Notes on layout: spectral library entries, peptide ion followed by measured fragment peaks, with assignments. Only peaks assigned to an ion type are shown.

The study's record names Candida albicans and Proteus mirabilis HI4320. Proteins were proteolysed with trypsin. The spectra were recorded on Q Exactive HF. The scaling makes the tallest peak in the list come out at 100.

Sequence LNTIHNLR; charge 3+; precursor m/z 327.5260
157.109	4	y1-H2O
158.092	9	y1-NH3
175.119	47	y1
188.103	19	internal-NT-CO
198.087	19	internal-NT-H2O
200.139	12	a2
211.108	5	b2-NH3
216.097	16	internal-NT
223.155	3	internal-IH-CO
228.134	9	b2
251.150	12	internal-IH
252.109	23	internal-HN
270.155	15	y4^2
288.203	18	y2
311.169	3	b3-H2O
365.192	9	internal-IHN
385.219	15	y3-NH3
402.246	65	y3
522.279	13	y4-NH3
539.304	100	y4
652.389	24	y5
Probability: 0.99

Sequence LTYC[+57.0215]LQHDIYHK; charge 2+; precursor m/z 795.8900
129.102	18	y1-H2O
130.086	13	y1-NH3
133.043	14	imm(C(cam))
136.076	100	imm(Y)
147.113	15	y1
187.144	23	a2
197.129	11	b2-H2O
215.140	22	b2
237.122	18	internal-TY-CO
246.127	11	internal-C[+57.0215]L-CO
253.094	14	internal-HD
265.118	5	internal-TY
266.161	24	y2-H2O
273.136	5	internal-YH-CO
274.124	6	internal-C[+57.0215]L
284.172	34	y2
296.108	5	internal-YC[+57.0215]-CO
301.130	21	internal-YH
324.101	19	internal-YC[+57.0215]
360.191	20	b3-H2O
366.177	9	internal-HDI
381.151	5	internal-QHD
402.181	10	internal-C[+57.0215]LQ
425.149	9	internal-TYC[+57.0215]
429.227	5	y3-H2O
447.233	22	y3
494.236	11	internal-LQHD
529.238	15	internal-HDIY
538.235	5	b4
539.239	5	internal-C[+57.0215]LQH
560.320	9	y4
675.345	12	y5
812.409	18	y6
922.443	8	y7-H2O
940.452	5	y7
1031.463	17	b8
1053.542	11	y8
1213.578	5	y9
Probability: 0.99